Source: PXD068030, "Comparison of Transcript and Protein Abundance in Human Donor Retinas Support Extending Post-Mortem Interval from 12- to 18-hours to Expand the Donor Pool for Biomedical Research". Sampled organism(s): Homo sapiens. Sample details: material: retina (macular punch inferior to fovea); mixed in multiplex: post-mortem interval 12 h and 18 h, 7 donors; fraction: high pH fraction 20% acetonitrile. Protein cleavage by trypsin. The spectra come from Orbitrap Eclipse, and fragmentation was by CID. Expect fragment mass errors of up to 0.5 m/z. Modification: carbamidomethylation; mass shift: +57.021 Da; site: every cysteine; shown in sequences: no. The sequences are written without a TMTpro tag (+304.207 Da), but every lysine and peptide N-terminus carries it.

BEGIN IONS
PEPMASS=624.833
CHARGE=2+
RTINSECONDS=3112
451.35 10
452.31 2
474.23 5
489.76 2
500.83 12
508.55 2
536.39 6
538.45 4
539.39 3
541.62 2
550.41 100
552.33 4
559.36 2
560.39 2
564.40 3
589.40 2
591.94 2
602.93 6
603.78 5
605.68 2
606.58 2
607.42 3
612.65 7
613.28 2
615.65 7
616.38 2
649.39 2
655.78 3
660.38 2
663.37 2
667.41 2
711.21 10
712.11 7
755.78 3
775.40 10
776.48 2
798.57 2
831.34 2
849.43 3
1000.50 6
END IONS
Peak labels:
474.23: y4
660.38: b3
775.40: b4
776.48: b4 iso1
1000.50: b6
Rank 1: INQDPQVM
Confidence: 0.75
Close rivals: none
Neutral mass: 1247.651 Da